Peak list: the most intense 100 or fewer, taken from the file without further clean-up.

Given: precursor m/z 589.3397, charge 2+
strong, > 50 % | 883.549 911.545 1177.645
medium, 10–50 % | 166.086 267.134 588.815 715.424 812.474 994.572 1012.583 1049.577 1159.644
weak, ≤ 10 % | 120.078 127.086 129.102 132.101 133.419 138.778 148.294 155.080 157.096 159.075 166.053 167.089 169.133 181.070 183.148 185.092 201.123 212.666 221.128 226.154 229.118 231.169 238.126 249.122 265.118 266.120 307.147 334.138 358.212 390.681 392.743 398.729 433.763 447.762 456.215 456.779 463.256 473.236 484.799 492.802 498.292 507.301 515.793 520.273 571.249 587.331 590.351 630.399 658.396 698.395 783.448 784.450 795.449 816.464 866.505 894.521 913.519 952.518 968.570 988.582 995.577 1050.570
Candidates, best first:
1. KPRYLGPVTF | 99%
Molecular formula: C57H88N14O13
Explained intensity: 62%
Protein match: Zinc finger protein 589 (ZNF589, Q86UQ0)
Residues: 28-37
Organism: Homo sapiens
Observed mass: 1176.665 Da
Ion assignments: 166.086 -> y1 +F, 267.134 -> y2 +T, 463.256 -> y4 +PV, 520.273 -> y5 +G, 952.518 -> y8 +RYL, 1049.577 -> y9 +P, 226.154 -> b2 +KP, 658.396 -> b5 +RYL, 715.424 -> b6 +G, 358.212 -> b6++, 812.474 -> b7 +P, 911.545 -> b8 +V, 1012.583 -> b9 +T, 249.122 -> y2-H2O, 698.395 -> b6-NH3, 795.449 -> b7-NH3, 894.521 -> b8-NH3, 447.762 -> b8-NH3++, 994.572 -> b9-H2O, 498.292 -> b9-NH3++, 883.549 -> a8, 127.086 -> int. GP-CO, 155.080 -> int. GP, 201.123 -> int. VT, 587.331 -> int. PRYLG, 120.078 -> imm. F, 167.089 -> y1 isotope, 995.577 -> b9-H2O isotope

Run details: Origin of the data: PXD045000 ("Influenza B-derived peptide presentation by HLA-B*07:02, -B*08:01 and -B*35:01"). Species of origin: Homo sapiens. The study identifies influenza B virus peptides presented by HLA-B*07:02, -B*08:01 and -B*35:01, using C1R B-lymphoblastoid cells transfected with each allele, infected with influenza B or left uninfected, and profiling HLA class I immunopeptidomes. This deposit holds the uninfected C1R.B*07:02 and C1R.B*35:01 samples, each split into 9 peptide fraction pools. Experimental condition: strain: C1R.B*07:02; material: B-lymphoblastoid cells; genotype: transfected with HLA-B*07:02; treatment: uninfected; extract: HLA class I peptides immunopurified with W6/32 antibody; fraction: pool 2. Which protease was used? None; the peptides were measured undigested. Measured on Q Exactive.